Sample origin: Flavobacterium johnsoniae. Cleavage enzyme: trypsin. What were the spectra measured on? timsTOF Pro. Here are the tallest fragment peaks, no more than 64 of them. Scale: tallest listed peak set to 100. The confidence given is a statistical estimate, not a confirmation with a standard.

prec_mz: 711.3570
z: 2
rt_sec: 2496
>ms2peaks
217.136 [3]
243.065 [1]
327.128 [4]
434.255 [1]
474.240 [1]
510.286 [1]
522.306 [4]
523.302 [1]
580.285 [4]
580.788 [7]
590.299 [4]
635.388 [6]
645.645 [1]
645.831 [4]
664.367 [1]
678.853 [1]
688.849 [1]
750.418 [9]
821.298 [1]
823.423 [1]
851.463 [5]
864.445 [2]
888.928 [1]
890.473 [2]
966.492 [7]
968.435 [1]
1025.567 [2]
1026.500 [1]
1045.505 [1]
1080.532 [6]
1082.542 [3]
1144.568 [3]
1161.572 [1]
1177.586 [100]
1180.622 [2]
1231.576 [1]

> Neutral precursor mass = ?
1420.699 Da. Working: subtract the proton mass 1.00728 from the m/z, then multiply by 2.

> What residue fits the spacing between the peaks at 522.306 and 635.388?
Observed difference: 113.082. Matching residue: leucine or isoleucine (L/I). Residue mass: 113.084.

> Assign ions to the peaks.
y4 522.31
y5 +L 635.39
y6 +D 750.42
y7 +T 851.46
y8 +D 966.49
y9 +N 1080.53
y10 +P 1177.59
y10-H2O²⁺ 580.29
y10-NH3²⁺ 580.79
a2 217.14
int. PND 327.13

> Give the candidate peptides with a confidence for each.
#1 MLPNDTDLTVFR - 0.99

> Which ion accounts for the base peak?
The ion y10 gives the peak at m/z 1177.586; it corresponds to the last 10 residues (PNDTDLTVFR), charge 1+.

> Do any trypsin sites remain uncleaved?
Count: 0.